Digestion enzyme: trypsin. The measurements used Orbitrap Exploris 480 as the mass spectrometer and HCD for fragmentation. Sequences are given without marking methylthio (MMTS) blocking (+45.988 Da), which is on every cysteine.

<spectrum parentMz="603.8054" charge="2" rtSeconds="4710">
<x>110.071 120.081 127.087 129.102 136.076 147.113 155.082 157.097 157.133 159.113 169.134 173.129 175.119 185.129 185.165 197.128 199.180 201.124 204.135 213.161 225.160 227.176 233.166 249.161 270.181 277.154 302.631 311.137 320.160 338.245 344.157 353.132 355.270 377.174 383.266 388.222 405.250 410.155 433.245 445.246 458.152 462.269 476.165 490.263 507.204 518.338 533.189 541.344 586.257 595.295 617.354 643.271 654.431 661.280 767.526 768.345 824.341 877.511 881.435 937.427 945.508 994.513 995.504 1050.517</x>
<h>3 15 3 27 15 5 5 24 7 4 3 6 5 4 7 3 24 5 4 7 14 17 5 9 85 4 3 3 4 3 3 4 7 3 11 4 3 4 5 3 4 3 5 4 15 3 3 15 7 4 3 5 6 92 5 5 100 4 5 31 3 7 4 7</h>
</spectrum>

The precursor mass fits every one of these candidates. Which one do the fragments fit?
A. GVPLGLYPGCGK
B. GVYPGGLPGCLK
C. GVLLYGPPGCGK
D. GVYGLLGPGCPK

Candidate C.

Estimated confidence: 99%
Annotation: 147.113 = y1, 204.135 = y2, 353.132 = y3, 410.155 = y4, 507.204 = y5, 302.631 = y6++, 661.280 = y7, 824.341 = y8, 937.427 = y9, 1050.517 = y10, 157.097 = b2, 270.181 = b3, 383.266 = b4, 129.102 = a2, 355.270 = a4, 595.295 = prec-NH3++, 127.087 = internal-GP-CO, 155.082 = internal-GP, 185.165 = internal-VL-CO, 199.180 = internal-LL-CO, 213.161 = internal-VL, 227.176 = internal-LL, 249.161 = internal-LY-CO, 277.154 = internal-LY, 458.152 = internal-PPGCG, 136.076 = immonium Y